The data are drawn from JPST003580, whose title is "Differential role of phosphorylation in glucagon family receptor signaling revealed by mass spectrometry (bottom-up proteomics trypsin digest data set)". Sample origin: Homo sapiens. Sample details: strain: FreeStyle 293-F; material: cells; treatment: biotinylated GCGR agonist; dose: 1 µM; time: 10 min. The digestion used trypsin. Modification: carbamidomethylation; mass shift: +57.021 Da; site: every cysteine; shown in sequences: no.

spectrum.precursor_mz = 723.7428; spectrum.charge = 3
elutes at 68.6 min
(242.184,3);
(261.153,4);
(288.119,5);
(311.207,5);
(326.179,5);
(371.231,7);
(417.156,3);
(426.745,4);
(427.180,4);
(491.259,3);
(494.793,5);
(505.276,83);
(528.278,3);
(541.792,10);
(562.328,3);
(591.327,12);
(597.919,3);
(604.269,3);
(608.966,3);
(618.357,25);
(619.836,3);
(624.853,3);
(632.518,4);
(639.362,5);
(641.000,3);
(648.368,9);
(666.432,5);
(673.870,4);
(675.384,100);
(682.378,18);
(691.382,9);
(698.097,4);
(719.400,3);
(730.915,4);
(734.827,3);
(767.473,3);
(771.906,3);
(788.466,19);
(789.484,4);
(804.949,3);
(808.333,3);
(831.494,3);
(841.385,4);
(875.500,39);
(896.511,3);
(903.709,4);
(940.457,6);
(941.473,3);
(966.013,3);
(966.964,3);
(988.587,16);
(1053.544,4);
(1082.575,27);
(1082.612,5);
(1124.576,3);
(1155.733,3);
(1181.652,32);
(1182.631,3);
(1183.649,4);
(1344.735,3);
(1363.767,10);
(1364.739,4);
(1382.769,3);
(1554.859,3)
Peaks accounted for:
875.50: y_7
1181.65: b_12
1082.58: b_11
988.59: y_8
494.79: y_8^2+
896.51: b_9
Match: ALQSVGQIVGEVLKQLTEEK (confidence 0.60)